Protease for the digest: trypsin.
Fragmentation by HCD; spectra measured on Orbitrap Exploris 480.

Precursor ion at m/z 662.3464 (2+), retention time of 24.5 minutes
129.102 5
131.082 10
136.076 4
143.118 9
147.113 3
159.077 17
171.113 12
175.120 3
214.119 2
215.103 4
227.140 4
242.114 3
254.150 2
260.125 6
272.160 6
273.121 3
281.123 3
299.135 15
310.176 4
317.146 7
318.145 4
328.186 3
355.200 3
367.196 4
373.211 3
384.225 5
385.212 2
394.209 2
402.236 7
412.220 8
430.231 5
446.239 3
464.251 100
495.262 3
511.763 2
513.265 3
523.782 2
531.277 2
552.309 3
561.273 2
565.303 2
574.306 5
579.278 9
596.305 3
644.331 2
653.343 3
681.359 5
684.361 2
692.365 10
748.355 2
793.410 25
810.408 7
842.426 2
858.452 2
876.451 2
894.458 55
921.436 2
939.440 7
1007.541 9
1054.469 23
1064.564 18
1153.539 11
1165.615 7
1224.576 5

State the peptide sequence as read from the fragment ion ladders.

A neutral mass of 1322.678 Da follows from the precursor at m/z 662.3464 with charge 2+.

y ladder from the C-terminus, baseline water + proton = 19.018:
y1 147.113: +128.095 = K
y2 310.176: +163.063 = Y
y3 367.196: +57.020 = G
y4 464.251: +97.055 = P
y5 579.278: +115.027 = D
y6 692.365: +113.087 = L/I
y7 793.410: +101.045 = T
y8 894.458: +101.048 = T
y9 1007.541: +113.083 = L/I
y10 1064.564: +57.023 = G
y11 1165.615: +101.051 = T
How far from the last y ion to MH+? 158.07 = perhaps A + S, or G + T (order unknown)

b series (read from the N-terminus; start 1.007, a proton):
b2 159.077: +158.070 = perhaps A + S, or G + T (order unknown)
b3 260.125: +101.048 = T
b4 317.146: +57.021 = G
b5 430.231: +113.085 = L/I
b6 531.277: +101.046 = T

These singly charged ions give only part of the sequence: [158.070 Da]TGLTTLDPGYK. Any L could be I.

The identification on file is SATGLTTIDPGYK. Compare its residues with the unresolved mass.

SA accounts for the 158.070 gap (calc. 158.069).
Peptide mass: 1322.672 Da (calculated).

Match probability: 99%
Peak labels:
ion	m/z
y1-H2O	129.102
a2	131.082
imm(Y)	136.076
int GL-CO	143.118
y1	147.113
b2	159.077
int GL	171.113
b3-H2O	242.114
int TGL-H2O	254.150
b3	260.125
int TGL	272.160
b4-H2O	299.135
y2	310.176
b4	317.146
int PGY	318.145
y3	367.196
int TGLT	373.211
a5	402.236
b5-H2O	412.220
b5	430.231
y4-H2O	446.239
y4	464.251
b6-H2O	513.265
y10-H2O(2+)	523.782
b6	531.277
y5-H2O	561.273
y11-H2O(2+)	574.306
y5	579.278
precursor-H2O(2+)	653.343
y6	692.365
y7	793.410
b9-H2O	842.426
y8-H2O	876.451
y8	894.458
y9	1007.541
y10	1064.564
y11	1165.615